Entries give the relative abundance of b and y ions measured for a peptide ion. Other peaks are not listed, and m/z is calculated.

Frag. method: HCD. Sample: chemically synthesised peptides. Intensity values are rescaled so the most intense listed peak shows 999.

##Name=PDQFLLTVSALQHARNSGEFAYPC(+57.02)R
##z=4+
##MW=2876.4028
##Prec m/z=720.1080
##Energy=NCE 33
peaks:
> 175.1190	480 [y1]
> 213.0870	471 [b2]
> 298.1365	66 [y4^2]
> 341.1456	665 [b3]
> 432.2024	495 [y3]
> 488.2140	361 [b4]
> 522.2407	70 [y13^3]
> 595.2657	284 [y4]
> 601.2980	272 [b5]
> 666.3028	265 [y5]
> 678.8093	130 [y11^2]
> 688.3340	147 [y18^3]
> 689.0202	77 [b19^3]
> 714.3279	999 [y12^2]
> 722.0166	263 [y19^3]
> 759.7113	155 [y20^3]
> 782.8573	598 [y13^2]
> 797.4060	268 [y21^3]
> 815.4298	131 [b7]
> 846.8866	495 [y14^2]
> 848.4274	102 [b23^3]
> 903.4286	469 [y15^2]
> 938.9472	320 [y16^2]
> 982.4632	884 [y17^2]
> 1031.9974	359 [y18^2]
> 1033.0267	189 [b19^2]
> 1082.5212	570 [y19^2]
> 1139.0632	256 [y20^2]
> 1195.6053	142 [y21^2]

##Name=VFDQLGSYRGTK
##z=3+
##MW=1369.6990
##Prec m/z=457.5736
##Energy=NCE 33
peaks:
> 147.1128	354 [y1]
> 247.1441	105 [b2]
> 384.7036	107 [y7^2]
> 441.2456	57 [y8^2]
> 505.2749	273 [y9^2]
> 562.7884	409 [y10^2]
> 624.3464	89 [y5]
> 636.3226	545 [y11^2]
> 711.3784	190 [y6]
> 768.3999	999 [y7]
> 881.4839	429 [y8]
> 1009.5425	81 [y9]

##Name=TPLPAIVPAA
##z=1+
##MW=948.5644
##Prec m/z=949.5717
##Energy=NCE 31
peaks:
> 199.1077	177 [b2]
> 258.1448	421 [y3]
> 312.1918	380 [b3]
> 357.2133	168 [y4]
> 409.2445	141 [b4]
> 480.2816	652 [b5]
> 593.3657	999 [b6]
> 638.3872	115 [y7]
> 692.4341	578 [b7]

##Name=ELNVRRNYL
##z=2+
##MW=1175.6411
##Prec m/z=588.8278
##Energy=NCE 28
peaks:
> 132.1019	55 [y1]
> 243.1339	66 [b2]
> 295.1652	67 [y2]
> 357.1768	65 [b3]
> 384.7274	71 [b6^2]
> 441.7488	228 [b7^2]
> 467.7645	78 [y7^2]
> 523.2805	180 [b8^2]
> 524.3065	999 [y8^2]
> 565.3093	109 [y4]
> 612.3464	61 [b5]

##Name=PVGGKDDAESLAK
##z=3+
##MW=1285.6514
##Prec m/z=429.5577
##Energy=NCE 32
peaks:
> 147.1128	607 [y1]
> 197.1284	285 [b2]
> 218.1499	591 [y2]
> 220.1368	16 [b5^2]
> 254.1499	65 [b3]
> 277.6503	56 [b6^2]
> 311.1714	57 [b4]
> 331.2340	130 [y3]
> 335.1638	91 [b7^2]
> 370.6823	22 [b8^2]
> 418.2660	345 [y4]
> 435.2036	39 [b9^2]
> 478.7196	121 [b10^2]
> 488.7509	225 [y9^2]
> 517.2617	228 [y10^2]
> 545.7724	999 [y11^2]
> 547.3086	209 [y5]
> 554.2933	58 [b6]
> 595.3066	511 [y12^2]
> 618.3457	309 [y6]
> 669.3203	38 [b7]
> 733.3727	307 [y7]
> 740.3574	38 [b8]
> 848.3996	651 [y8]
> 869.4000	34 [b9]
> 956.4319	121 [b10]
> 976.4946	22 [y9]
> 1033.5160	32 [y10]
> 1090.5375	69 [y11]

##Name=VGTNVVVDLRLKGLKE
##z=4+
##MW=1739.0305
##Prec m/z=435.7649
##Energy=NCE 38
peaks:
> 148.0604	147 [y1]
> 157.0972	213 [b2]
> 258.1448	151 [b3]
> 276.1554	772 [y2]
> 319.5466	39 [y8^3]
> 372.1878	777 [b4]
> 389.2395	44 [y3]
> 390.9117	10 [y10^3]
> 422.2742	20 [y7^2]
> 446.2609	183 [y4]
> 471.2562	488 [b5]
> 478.8162	999 [y8^2]
> 536.3297	315 [y9^2]
> 570.3246	32 [b6]
> 574.3559	50 [y5]
> 585.8639	540 [y10^2]
> 635.3981	271 [y11^2]
> 684.9323	50 [y12^2]
> 687.4399	40 [y6]
> 741.9537	19 [y13^2]
> 843.5411	33 [y7]
> 956.6251	117 [y8]
> 1071.6521	135 [y9]
> 1170.7205	73 [y10]
> 1269.7889	34 [y11]

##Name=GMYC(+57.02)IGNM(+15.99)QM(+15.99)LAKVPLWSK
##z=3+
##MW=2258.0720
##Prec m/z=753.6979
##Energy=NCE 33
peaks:
> 147.1128	145 [y1]
> 189.0692	202 [b2]
> 234.1448	315 [y2]
> 352.1326	210 [b3]
> 420.2242	310 [y3]
> 512.1632	96 [b4]
> 533.3082	62 [y4]
> 630.3610	999 [y5]
> 729.4294	216 [y6]
> 732.3911	32 [y12^2]
> 789.4125	98 [y13^2]
> 817.9233	452 [y14^2]
> 857.5244	141 [y7]
> 874.4653	288 [y15^2]
> 928.5615	180 [y8]
> 954.4807	145 [y16^2]
> 1036.0123	32 [y17^2]
> 1041.6455	71 [y9]
> 1188.6809	23 [y10]
> 1316.7395	25 [y11]

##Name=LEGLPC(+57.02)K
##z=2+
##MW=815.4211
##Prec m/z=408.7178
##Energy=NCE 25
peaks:
> 147.1128	112 [y1]
> 243.1339	428 [b2]
> 300.1554	114 [b3]
> 307.1435	27 [y2]
> 404.1962	645 [y3]
> 413.2395	30 [b4]
> 517.2803	30 [y4]
> 574.3018	999 [y5]
> 670.3229	14 [b6]
> 703.3444	380 [y6]

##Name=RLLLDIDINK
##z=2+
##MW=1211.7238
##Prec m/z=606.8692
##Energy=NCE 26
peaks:
> 147.1128	211 [y1]
> 261.1557	448 [y2]
> 270.1924	6 [b2]
> 362.7394	6 [b6^2]
> 374.2398	410 [y3]
> 383.2765	24 [b3]
> 420.2529	33 [b7^2]
> 476.7949	8 [b8^2]
> 489.2667	65 [y4]
> 496.3606	62 [b4]
> 602.3508	326 [y5]
> 611.3875	536 [b5]
> 717.3777	30 [y6]
> 724.4716	123 [b6]
> 839.4985	999 [b7]
> 943.5459	11 [y8]
> 952.5826	565 [b8]
> 1056.6299	26 [y9]
> 1066.6255	333 [b9]

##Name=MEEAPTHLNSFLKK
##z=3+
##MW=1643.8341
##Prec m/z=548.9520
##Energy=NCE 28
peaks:
> 147.1128	93 [y1]
> 261.0904	437 [b2]
> 275.2078	62 [y2]
> 388.2918	17 [y3]
> 390.1329	94 [b3]
> 398.6683	24 [b7^2]
> 425.2633	5 [y7^2]
> 455.2104	4 [b8^2]
> 461.1701	32 [b4]
> 493.7927	74 [y8^2]
> 535.3602	3 [y4]
> 544.3166	40 [y9^2]
> 555.7479	4 [b10^2]
> 592.8430	630 [y10^2]
> 622.3923	27 [y5]
> 628.3615	407 [y11^2]
> 659.2705	4 [b6]
> 692.8828	999 [y12^2]
> 736.4352	72 [y6]
> 749.8716	5 [b13^2]
> 757.4041	803 [y13^2]
> 796.3294	8 [b7]
> 849.5193	68 [y7]
> 986.5782	26 [y8]
> 1087.6259	15 [y9]
> 1184.6786	38 [y10]
> 1255.7157	3 [y11]
> 1257.5569	7 [b11]
> 1370.6409	12 [b12]